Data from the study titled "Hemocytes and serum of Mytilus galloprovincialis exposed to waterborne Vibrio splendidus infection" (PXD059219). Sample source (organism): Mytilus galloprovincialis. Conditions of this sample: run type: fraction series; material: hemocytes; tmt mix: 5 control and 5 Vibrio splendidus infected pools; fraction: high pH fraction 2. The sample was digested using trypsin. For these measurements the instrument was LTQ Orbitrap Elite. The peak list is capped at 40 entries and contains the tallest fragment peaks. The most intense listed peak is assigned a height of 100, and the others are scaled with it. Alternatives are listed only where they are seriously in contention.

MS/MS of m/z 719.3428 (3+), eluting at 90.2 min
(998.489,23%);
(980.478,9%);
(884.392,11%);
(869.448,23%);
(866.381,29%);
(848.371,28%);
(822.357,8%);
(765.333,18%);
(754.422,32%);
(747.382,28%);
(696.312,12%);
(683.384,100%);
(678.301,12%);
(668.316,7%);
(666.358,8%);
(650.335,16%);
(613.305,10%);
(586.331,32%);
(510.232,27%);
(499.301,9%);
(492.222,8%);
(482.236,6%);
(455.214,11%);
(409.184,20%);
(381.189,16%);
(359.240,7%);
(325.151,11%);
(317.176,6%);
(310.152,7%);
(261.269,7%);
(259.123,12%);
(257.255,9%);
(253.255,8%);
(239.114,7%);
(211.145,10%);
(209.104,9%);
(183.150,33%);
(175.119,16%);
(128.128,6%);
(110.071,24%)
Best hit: AEAHTWSTPIEDAPSGM(ox)LAR
Conf.: highly likely, 90%
PTMs: oxidation on M17 | Theoretical neutral mass: 2155.0004 Da | Mass error: +2.9 ppm | Explained intensity: 73% | Cleavages seen: 8 of 19 | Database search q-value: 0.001 | Residues the ladder does not order: A1-H4, S7-T8, P9-A13, S15-M17, L18-A19
Peaks accounted for: 175.119 = y1 | 359.240 = y3 | 650.335 = y6 | 747.382 = y7 | 409.184 = b4 | 510.232 = b5 | 696.312 = b6 | 884.392 = b8 | 499.301 = y5-CH4SO | 586.331 = y6-CH4SO | 683.384 = y7-CH4SO | 754.422 = y8-CH4SO | 869.448 = y9-CH4SO | 998.489 = y10-CH4SO | 492.222 = b5-H2O | 678.301 = b6-H2O | 765.333 = b7-H2O | 866.381 = b8-H2O | 381.189 = a4 | 482.236 = a5 | 668.316 = a6 | 310.152 = int(AHT) | 455.214 = int(PIED) | 110.071 = imm. H